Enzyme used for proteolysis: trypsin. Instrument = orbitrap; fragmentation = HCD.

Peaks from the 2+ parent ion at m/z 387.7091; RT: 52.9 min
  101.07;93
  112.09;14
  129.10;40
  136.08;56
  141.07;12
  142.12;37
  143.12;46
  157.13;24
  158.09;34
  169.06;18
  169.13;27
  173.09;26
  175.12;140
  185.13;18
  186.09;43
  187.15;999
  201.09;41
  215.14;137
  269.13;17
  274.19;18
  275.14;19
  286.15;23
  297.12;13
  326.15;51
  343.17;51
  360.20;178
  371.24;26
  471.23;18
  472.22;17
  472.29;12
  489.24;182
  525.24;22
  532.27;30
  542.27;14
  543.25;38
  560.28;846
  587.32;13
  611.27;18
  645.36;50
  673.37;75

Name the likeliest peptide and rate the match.
1) TLAEGQR (prob. 99%)

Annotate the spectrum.
immonium Q = 101.07, immonium R-NH3 = 112.09, LA-CO internal = 157.13, y1-NH3 = 158.09, AE-CO internal = 173.09, y1 = 175.12, LA internal = 185.13, GQ internal = 186.09, a2 = 187.15, AE internal = 201.09, b2 = 215.14, y2-NH3 = 286.15, y3-NH3 = 343.17, y3 = 360.20, y4-H2O = 471.23, y4-NH3 = 472.22, y4 = 489.24, y5-H2O = 542.27, y5-NH3 = 543.25, y5 = 560.28, y6 = 673.37